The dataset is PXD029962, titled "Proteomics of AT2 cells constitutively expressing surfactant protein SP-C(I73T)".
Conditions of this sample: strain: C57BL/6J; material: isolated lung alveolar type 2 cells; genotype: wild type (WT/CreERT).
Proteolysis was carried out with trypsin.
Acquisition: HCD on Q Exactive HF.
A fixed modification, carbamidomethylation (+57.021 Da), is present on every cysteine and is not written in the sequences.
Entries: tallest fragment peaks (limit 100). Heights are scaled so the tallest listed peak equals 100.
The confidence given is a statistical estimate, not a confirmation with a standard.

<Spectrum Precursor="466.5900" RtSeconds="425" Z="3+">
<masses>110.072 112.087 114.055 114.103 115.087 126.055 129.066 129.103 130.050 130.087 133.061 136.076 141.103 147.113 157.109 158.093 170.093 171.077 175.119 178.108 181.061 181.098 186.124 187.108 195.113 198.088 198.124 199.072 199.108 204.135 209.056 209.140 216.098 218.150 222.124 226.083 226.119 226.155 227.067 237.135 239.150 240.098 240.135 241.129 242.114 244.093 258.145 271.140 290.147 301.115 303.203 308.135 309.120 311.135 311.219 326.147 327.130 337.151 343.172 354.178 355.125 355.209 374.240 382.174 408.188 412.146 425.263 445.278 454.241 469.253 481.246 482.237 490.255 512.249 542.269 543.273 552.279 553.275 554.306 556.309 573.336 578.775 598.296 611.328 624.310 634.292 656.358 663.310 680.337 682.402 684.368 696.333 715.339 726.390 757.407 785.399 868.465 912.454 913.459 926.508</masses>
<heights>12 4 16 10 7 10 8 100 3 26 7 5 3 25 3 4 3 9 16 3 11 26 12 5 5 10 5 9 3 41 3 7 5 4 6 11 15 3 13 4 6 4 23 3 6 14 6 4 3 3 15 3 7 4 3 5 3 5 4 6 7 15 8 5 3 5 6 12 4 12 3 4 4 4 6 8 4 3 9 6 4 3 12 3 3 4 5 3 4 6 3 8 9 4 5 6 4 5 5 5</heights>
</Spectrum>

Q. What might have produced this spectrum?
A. QSQKPQQQAAVGK
P(correct): 99%
Runners-up: none found

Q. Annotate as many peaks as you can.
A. 129.103 y1-H2O; 204.135 y2; 130.087 y1-NH3; 147.113 y1; 303.203 y3; 445.278 y5; 186.124 y2-H2O; 198.088 b2-H2O; 199.072 b2-NH3; 374.240 y4; 354.178 internal PQQ; 556.309 y6-NH3; 926.508 y9; 216.098 b2; 326.147 b3-H2O; 187.108 y2-NH3; 552.279 b5-NH3; 573.336 y6; 482.237 internal PQQQ; 454.241 b4-H2O; 680.337 b6-NH3; 271.140 internal QAA; 553.275 internal PQQQA; 624.310 internal PQQQAA; 327.130 b3-NH3; 684.368 y7-NH3

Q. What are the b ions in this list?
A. b2.

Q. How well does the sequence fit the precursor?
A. Calc. m/z 466.5880, error +4.2 ppm.

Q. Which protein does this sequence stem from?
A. PHD finger protein 3 (Phf3, B2RQG2), residues 604 to 616.